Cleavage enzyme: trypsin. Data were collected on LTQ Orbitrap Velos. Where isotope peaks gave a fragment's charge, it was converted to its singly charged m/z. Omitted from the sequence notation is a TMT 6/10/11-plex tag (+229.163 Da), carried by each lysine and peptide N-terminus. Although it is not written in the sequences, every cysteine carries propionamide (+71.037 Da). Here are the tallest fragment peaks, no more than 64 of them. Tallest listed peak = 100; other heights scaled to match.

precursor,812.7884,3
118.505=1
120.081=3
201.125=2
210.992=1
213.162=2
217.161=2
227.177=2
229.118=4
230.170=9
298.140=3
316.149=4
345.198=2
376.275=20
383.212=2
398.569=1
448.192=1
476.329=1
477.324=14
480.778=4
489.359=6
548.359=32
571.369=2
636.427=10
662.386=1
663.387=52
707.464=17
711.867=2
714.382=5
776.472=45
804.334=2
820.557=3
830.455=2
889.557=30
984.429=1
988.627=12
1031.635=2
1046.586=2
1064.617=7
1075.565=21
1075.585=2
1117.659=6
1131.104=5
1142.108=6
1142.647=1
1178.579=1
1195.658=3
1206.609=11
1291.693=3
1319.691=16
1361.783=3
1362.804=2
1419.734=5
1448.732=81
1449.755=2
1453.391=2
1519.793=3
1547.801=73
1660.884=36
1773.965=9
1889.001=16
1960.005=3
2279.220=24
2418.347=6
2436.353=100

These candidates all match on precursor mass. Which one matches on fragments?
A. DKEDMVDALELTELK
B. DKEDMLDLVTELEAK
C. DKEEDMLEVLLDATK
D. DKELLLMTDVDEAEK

Chosen: C (DKEEDMLEVLLDATK).

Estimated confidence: 99%
Identified fragments:
internal EV-CO	201.125
internal LL	227.177
internal EV	229.118
tag ion	230.170
b1	345.198
y1	376.275
y2	477.324
b4 2+	480.778
y3	548.359
y4	663.387
y5	776.472
y6	889.557
y7	988.627
y14 2+	1046.586
b5	1075.565
y8	1117.659
b6	1206.609
a7	1291.693
b7	1319.691
y10	1361.783
b8	1448.732
b9	1547.801
b10	1660.884
b11	1773.965
b12	1889.001
prec	2436.353